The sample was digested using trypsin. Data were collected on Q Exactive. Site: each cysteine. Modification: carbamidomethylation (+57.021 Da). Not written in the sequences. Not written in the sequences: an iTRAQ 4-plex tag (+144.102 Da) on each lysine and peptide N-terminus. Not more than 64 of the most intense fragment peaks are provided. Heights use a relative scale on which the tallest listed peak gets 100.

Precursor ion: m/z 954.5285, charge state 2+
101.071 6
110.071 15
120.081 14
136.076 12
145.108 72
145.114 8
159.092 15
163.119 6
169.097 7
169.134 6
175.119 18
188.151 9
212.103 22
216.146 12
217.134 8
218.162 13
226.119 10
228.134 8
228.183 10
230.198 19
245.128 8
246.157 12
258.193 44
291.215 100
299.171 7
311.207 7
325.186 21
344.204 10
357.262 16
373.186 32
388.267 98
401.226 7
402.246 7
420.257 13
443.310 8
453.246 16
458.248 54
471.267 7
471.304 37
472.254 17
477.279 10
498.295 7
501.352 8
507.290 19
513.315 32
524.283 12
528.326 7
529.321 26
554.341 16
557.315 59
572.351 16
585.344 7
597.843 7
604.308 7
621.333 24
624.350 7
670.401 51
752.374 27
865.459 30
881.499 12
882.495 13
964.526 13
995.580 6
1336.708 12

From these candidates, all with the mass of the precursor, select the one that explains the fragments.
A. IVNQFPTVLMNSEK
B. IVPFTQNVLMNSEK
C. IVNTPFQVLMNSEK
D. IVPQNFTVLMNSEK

C, which is IVNTPFQVLMNSEK.

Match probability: 99%
Ion assignments:
imm(Q) 101.071
imm(F) 120.081
tag ion 145.108
a1 230.198
b1 258.193
y1 291.215
b2 357.262
int(PFQ) 373.186
y2-H2O 402.246
y2 420.257
a3 443.310
b3 471.304
int(PFQV) 472.254
y3 507.290
b4-H2O 554.341
b4 572.351
int(PFQVL) 585.344
y4-NH3 604.308
y4 621.333
y5 752.374
y6 865.459
y7 964.526
y10 1336.708